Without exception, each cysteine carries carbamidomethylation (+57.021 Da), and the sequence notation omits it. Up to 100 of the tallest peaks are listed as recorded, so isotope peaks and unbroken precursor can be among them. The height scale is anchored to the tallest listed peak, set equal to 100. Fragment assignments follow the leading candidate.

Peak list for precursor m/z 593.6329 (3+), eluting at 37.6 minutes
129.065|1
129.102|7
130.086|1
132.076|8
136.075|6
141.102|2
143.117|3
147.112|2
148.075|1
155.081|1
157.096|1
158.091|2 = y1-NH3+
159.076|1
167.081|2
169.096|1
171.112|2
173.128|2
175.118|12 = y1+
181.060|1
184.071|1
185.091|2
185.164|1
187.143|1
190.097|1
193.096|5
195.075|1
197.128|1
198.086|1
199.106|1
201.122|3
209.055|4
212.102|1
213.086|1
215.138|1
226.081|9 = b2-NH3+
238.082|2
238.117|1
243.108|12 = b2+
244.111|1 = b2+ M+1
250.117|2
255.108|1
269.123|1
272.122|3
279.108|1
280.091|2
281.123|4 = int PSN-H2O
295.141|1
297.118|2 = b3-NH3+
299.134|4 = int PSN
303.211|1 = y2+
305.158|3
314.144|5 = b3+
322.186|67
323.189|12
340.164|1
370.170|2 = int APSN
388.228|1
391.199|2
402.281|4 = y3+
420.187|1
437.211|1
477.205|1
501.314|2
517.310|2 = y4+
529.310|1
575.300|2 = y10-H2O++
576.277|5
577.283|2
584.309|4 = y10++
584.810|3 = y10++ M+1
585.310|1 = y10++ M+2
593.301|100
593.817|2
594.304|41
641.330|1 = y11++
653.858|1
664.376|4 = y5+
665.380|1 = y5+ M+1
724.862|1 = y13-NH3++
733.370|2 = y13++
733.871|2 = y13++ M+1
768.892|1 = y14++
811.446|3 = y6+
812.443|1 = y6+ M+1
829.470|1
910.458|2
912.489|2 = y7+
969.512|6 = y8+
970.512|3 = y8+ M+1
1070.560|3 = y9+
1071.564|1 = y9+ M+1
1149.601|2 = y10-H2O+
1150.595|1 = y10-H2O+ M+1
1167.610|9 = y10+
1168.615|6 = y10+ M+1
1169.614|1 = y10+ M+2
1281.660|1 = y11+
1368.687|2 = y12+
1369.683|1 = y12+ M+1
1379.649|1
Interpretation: NQAPSNPTGTFFDVKR [0.99]
Calculated monoisotopic mass: 1777.8747 Da; Error: +1.2 ppm; Cleavages seen: 14 of 15; Source protein: Heat shock protein 70 (PTTT1_LOCUS41371, A0A8J9TAQ6); Position in protein: 143-158; Taxon: Phaeodactylum tricornutum; Observed mass: 1777.877 Da

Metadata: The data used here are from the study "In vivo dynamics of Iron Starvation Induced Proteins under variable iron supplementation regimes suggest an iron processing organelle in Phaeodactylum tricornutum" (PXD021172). The sample comes from Phaeodactylum tricornutum. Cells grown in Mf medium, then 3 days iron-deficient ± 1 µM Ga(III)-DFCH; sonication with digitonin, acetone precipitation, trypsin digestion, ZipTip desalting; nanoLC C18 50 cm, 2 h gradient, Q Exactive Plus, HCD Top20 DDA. Sample conditions: material: cells. The proteins had been digested by trypsin. Analysis was carried out on Q Exactive Plus.